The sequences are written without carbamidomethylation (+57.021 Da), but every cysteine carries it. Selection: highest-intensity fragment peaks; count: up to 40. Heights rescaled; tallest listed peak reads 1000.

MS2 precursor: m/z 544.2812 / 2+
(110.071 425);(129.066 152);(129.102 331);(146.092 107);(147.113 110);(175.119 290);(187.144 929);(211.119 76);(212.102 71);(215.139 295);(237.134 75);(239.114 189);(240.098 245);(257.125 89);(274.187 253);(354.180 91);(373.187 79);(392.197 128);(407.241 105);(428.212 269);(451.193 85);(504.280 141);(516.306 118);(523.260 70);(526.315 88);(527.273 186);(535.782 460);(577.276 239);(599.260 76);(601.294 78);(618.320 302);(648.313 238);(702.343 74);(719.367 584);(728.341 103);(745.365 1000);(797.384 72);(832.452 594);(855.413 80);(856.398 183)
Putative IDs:
* TLQPAGQNMK | almost certain
Modified residues: none
Mass error: -1.2 ppm
Matched intensity: 43%
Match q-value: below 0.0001
Measured neutral mass: 1086.548 Da
Residues the ladder does not order: T1-L2, G6-Q7, N8-M9
Interpreted peaks:
| m/z | ion |
|---|---|
| 129.102 | y1-H2O+ |
| 147.113 | y1+ |
| 187.144 | a2+ |
| 215.139 | b2+ |
| 257.125 | int(AGQ) |
| 354.180 | int(QPAG) |
| 373.187 | y7++ |
| 392.197 | y3+ |
| 577.276 | y5+ |
| 599.260 | int(PAGQNM) |
| 648.313 | y6+ |
| 728.341 | y7-NH3+ |
| 745.365 | y7+ |
| 856.398 | y8-NH3+ |

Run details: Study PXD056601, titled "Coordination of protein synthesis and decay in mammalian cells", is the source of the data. Organism: Mus musculus. Proteins were proteolysed with trypsin. Instrument: Orbitrap Exploris 480 (fragmentation by HCD).